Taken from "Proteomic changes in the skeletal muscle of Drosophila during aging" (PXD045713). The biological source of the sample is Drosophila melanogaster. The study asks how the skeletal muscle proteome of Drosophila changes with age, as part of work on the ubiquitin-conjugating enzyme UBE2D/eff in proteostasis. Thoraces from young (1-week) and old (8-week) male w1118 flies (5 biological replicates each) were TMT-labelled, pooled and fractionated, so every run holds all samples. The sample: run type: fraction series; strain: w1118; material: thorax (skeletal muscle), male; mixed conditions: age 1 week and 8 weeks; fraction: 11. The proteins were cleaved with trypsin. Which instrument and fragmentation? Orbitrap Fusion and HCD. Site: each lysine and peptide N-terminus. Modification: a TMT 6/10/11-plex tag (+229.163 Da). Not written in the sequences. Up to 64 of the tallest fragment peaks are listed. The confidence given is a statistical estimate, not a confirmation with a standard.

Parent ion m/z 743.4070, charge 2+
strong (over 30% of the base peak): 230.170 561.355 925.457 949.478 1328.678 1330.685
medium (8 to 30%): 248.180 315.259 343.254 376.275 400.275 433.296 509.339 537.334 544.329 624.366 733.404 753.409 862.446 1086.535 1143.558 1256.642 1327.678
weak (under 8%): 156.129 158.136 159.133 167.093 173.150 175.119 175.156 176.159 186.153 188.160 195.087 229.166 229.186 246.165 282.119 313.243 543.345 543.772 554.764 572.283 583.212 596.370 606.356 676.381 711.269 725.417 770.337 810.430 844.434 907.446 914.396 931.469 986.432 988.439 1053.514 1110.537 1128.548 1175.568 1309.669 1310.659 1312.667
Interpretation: IGHSEGDQGK
Probability correct: 0.99
Formula: C57[13C]8H106N16[15N]2O21
Calculated mass: 1484.7989 Da
Mass error: +0.4 ppm
Bond coverage: 9 of 9
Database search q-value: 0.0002
Precursor neutral mass: 1484.799 Da
Residues the ladder does not order: none
Peak labels: 376.275 y1 +K | 433.296 y2 +G | 561.355 y3 +Q | 676.381 y4 +D | 733.404 y5 +G | 862.446 y6 +E | 949.478 y7 +S | 1086.535 y8 +H | 543.772 y8²⁺ | 1143.558 y9 +G | 572.283 y9²⁺ | 343.254 b1 +I | 400.275 b2 +G | 537.334 b3 +H | 624.366 b4 +S | 753.409 b5 +E | 810.430 b6 +G | 925.457 b7 +D | 1053.514 b8 +Q | 1110.537 b9 +G | 543.345 y3-H2O | 544.329 y3-NH3 | 844.434 y6-H2O | 931.469 y7-H2O | 606.356 b4-H2O | 907.446 b7-H2O | 315.259 a1 | 509.339 a3 | 596.370 a4 | 725.417 a5 | 167.093 internal GH-CO | 195.087 internal GH | 282.119 internal GHS | 230.170 tag ion